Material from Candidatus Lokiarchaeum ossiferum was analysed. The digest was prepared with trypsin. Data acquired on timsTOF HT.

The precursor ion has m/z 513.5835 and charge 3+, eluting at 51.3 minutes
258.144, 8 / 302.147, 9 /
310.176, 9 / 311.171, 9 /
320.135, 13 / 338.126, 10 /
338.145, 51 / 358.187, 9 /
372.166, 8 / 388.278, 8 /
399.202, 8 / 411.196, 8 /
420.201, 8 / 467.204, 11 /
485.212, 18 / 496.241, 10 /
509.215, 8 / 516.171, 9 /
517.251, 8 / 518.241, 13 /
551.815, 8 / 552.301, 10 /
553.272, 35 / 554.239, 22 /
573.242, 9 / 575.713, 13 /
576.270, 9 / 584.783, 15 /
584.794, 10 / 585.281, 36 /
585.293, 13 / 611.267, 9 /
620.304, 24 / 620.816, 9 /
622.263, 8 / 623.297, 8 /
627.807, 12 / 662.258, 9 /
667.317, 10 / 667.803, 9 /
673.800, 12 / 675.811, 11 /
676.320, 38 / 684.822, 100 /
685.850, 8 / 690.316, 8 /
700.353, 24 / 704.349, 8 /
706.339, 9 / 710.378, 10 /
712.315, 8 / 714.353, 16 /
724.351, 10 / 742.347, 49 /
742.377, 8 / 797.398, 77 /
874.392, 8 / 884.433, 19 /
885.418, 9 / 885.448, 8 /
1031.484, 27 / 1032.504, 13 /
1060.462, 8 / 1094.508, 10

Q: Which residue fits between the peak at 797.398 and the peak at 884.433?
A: Between the peaks lies a gap of 87.035, matching serine (S), for which the residue mass is 87.032.

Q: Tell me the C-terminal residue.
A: Lysine, K.

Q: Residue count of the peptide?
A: 13 residues.

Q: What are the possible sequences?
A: {"GLEAHFSPFGWYK": "confident, 99%"}

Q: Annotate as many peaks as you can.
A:
m/z 684.822: y11^2+
m/z 797.398: y6
m/z 338.145: internal EAH
m/z 742.347: b7
m/z 676.320: y11-NH3^2+
m/z 553.272: y4
m/z 1031.484: y8
m/z 620.304: y10^2+
m/z 700.353: y5
m/z 554.239: internal FGWY
m/z 884.433: y7
m/z 485.212: internal EAHF
m/z 714.353: a7
m/z 584.783: y9^2+
m/z 320.135: internal EAH-H2O
m/z 675.811: y11-H2O^2+
m/z 724.351: b7-H2O
m/z 310.176: y2
m/z 302.147: internal PFG
m/z 576.270: y9-NH3^2+
m/z 372.166: internal HFS
m/z 411.196: b8-H2O^2+
m/z 399.202: y6^2+
m/z 420.201: b8^2+